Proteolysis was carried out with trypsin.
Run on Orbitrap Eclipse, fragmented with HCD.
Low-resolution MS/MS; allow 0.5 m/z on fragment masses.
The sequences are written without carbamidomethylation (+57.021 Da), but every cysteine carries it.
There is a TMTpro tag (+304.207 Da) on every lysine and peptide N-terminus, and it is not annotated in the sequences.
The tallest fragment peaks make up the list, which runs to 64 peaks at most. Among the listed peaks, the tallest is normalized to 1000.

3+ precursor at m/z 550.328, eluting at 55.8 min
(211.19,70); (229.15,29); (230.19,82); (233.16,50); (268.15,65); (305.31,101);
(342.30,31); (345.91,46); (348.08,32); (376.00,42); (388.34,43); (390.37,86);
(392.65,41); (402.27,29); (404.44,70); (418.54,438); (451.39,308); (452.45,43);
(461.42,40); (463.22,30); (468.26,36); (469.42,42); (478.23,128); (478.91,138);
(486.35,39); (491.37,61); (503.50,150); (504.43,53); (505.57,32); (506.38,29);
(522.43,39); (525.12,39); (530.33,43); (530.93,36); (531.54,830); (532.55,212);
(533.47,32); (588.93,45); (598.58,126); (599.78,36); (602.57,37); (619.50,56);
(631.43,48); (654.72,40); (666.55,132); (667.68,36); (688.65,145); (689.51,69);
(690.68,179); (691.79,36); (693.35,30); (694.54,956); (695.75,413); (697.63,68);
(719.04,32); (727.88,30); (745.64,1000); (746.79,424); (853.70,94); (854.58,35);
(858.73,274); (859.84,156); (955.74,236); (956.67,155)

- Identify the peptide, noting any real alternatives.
  LLYPLGGQTNLR
Probability: 99%

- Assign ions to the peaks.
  {"418.54": "b1", "478.23": "y9²⁺", "503.50": "y4", "504.43": "y4+i", "531.54": "b2", "532.55": "b2+i", "688.65": "y6", "689.51": "y6+i", "694.54": "b3", "745.64": "y7", "746.79": "y7+i", "858.73": "y8", "859.84": "y8+i", "955.74": "y9", "956.67": "y9+i"}

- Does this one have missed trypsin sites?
  No missed cleavages.

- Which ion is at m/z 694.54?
  The peak at m/z 694.54 comes from b3, that is, the first 3 residues (LLY), charge 1+.

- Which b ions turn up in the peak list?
  b1, b2 and b3.

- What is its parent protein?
  Nucleoporin NUP188 (Nup188, Q6ZQH8), residues 501 to 512.